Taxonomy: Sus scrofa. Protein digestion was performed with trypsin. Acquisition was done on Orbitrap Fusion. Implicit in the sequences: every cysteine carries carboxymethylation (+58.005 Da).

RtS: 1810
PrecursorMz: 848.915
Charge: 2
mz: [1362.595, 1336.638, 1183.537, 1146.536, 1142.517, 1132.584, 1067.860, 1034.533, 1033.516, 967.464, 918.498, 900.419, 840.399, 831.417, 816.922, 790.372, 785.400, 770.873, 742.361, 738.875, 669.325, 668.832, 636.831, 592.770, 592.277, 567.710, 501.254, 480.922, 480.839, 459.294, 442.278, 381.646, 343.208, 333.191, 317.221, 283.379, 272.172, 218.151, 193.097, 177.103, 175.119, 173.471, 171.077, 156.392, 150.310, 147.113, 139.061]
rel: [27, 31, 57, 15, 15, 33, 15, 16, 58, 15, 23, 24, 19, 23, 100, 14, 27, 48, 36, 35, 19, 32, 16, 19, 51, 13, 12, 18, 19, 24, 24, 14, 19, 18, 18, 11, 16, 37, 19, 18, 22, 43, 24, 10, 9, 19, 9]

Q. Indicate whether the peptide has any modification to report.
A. Yes, oxidation on M6.

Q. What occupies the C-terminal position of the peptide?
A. Lysine (K)

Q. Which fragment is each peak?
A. [(816.922, "prec-CH4SO++"), (1033.516, "y10"), (770.873, "y15++"), (218.151, "y2"), (742.361, "y14++"), (738.875, "y15-CH4SO++"), (1132.584, "y11"), (668.832, "y13++"), (1336.638, "y13"), (1362.595, "b14-H2O"), (459.294, "y5"), (918.498, "y9"), (147.113, "y1"), (840.399, "prec-NH3++"), (317.221, "y3"), (636.831, "y13-CH4SO++")]

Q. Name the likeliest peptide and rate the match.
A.
#1 GVGFGM[+15.9949]VDSEKDAAVAK 0.99